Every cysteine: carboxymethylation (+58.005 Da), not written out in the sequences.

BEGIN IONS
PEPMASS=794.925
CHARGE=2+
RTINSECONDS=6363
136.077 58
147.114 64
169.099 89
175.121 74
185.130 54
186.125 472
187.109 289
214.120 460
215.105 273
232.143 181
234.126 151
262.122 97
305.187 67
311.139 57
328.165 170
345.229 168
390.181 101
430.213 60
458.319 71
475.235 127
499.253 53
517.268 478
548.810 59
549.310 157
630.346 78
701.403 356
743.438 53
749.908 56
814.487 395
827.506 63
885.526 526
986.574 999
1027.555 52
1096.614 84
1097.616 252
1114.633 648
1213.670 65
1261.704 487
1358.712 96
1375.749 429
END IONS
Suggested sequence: NVNFQTAINEILGR (99%)
Modified residues: none
Formula: C69H113N21O22
Theoretical neutral mass: 1587.8369 Da
Explained intensity: 79%
Neutral mass: 1587.835 Da
What each peak is:
  175.121 y1
  185.130 int. AI
  186.125 a2
  214.120 b2
  232.143 y2
  234.126 int. NF-CO
  262.122 int. NF
  311.139 b3-NH3
  328.165 b3
  345.229 y3
  390.181 int. NFQ
  458.319 y4
  475.235 b4
  548.810 y10-H2O++
  549.310 y10-NH3++
  701.403 y6
  814.487 y7
  885.526 y8
  986.574 y9
  1096.614 y10-H2O
  1097.616 y10-NH3
  1114.633 y10
  1261.704 y11
  1358.712 y12-NH3
  1375.749 y12

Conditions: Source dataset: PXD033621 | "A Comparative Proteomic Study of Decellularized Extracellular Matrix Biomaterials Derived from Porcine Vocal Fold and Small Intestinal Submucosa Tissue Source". Biological source: Sus scrofa. Recorded for this sample: material: small intestinal submucosa; treatment: decellularized (commercial). Protein cleavage by trypsin. Acquired on Orbitrap Fusion.